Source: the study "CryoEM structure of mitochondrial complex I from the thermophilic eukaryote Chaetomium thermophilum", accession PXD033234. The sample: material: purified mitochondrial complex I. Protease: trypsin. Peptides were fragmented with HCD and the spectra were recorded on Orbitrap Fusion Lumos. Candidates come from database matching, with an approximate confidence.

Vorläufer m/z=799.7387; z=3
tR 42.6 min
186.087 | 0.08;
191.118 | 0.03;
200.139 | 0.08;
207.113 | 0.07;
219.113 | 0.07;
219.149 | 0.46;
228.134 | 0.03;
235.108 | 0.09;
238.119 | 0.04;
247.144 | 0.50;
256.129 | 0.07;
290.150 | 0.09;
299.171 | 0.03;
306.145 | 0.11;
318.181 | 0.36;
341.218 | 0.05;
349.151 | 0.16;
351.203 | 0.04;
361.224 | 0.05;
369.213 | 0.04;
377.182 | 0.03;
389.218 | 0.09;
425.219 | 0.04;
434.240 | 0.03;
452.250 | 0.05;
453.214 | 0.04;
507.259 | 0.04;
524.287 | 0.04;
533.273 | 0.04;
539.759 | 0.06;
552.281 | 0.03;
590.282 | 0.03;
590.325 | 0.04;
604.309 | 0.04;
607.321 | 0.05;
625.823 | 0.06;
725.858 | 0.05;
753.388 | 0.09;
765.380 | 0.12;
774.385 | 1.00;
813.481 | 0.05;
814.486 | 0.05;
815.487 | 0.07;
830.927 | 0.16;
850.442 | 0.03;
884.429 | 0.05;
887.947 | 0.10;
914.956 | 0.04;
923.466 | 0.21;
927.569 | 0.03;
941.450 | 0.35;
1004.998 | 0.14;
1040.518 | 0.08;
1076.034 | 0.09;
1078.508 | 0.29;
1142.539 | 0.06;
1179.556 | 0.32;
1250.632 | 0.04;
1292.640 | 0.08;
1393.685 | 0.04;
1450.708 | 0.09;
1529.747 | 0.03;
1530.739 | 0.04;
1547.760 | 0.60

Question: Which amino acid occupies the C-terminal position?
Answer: Arginine (R).

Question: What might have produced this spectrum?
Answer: VFAAYANLPGTITHGMYSSAAVR
Match confidence: confident, 99%

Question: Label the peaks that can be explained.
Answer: 186.087 (internal AN); 191.118 (internal FA-CO); 200.139 (internal NL-CO); 207.113 (internal AY-CO); 219.113 (internal FA); 219.149 (a2); 228.134 (internal NL); 235.108 (internal AY); 238.119 (internal PGT-H2O); 247.144 (b2); 256.129 (internal PGT); 290.150 (internal FAA); 299.171 (internal ANL); 306.145 (internal AAY); 318.181 (b3); 349.151 (internal YAN); 361.224 (a4); 369.213 (internal LPGT); 377.182 (internal AAYA); 389.218 (b4); 453.214 (internal FAAY); 524.287 (a5); 539.759 (y10^2); 552.281 (b5); 590.282 (y11^2); 590.325 (y6); 607.321 (internal PGTITH); 725.858 (y14^2); 753.388 (y7); 765.380 (y15-H2O^2); 774.385 (y15^2); 830.927 (y16^2); 850.442 (b8); 884.429 (y8); 887.947 (y17^2); 914.956 (y18-NH3^2); 923.466 (y18^2); 941.450 (y9); 1004.998 (y19^2); 1040.518 (y20^2); 1076.034 (y21^2); 1078.508 (y10); 1179.556 (y11); 1292.640 (y12); 1393.685 (y13); 1450.708 (y14); 1529.747 (y15-H2O); 1530.739 (y15-NH3); 1547.760 (y15)

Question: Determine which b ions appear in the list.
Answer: b2, b3, b4, b5 and b8.

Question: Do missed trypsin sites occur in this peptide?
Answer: It has none.

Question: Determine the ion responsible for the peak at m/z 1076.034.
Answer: The peak at m/z 1076.034 comes from y21^2, that is, the last 21 residues (AAYANLPGTITHGMYSSAAVR), charge 2+.

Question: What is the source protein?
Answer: Fatty acid synthase subunit beta (CTHT_0037750, G0S867, Chaetomium thermophilum), residues 1598 to 1620.